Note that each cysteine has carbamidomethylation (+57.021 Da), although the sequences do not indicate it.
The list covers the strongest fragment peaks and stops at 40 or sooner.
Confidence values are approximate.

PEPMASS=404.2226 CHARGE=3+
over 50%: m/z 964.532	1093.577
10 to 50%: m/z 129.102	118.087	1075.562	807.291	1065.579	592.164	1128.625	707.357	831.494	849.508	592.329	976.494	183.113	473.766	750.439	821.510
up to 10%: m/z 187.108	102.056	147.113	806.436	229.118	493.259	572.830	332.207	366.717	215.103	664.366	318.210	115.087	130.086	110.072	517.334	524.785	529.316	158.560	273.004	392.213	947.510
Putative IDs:
  RALKGHSVDEV (firm)
Chemical formula: C51H87N17O17 | Calculated mass: 1209.6466 Da | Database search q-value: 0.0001 | Protein match: Chaperone protein HscA (hscA, P0A6Z2) | Species: Escherichia coli | Order not shown by the fragments: R1-H6
Assignments: Imm-E 102.06; Imm-H 110.07; y1 118.09; int(SV) 187.11; int(VD) 215.10; y2-18 229.12; b6^2 332.21; b7-18^2 366.72; b9-18^2 473.77; b7 750.44; a8 821.51; b8-18 831.49; b8 849.51; b9-17 947.51; b9 964.53; a10 1065.58; b10-18 1075.56; b10 1093.58

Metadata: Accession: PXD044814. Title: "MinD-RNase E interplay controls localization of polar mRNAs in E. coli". The sample is from Escherichia coli. Experimental condition: strain: chi1488 (minicell-producing); material: minicells (cell poles); extract: anti-GFP pull-down of MS2-GFP-bound RNA, on-bead tryptic digest. Digested with trypsin. MS used: Q Exactive Plus. Fragment peaks have been charge-reduced to 1+ wherever their charge could be determined.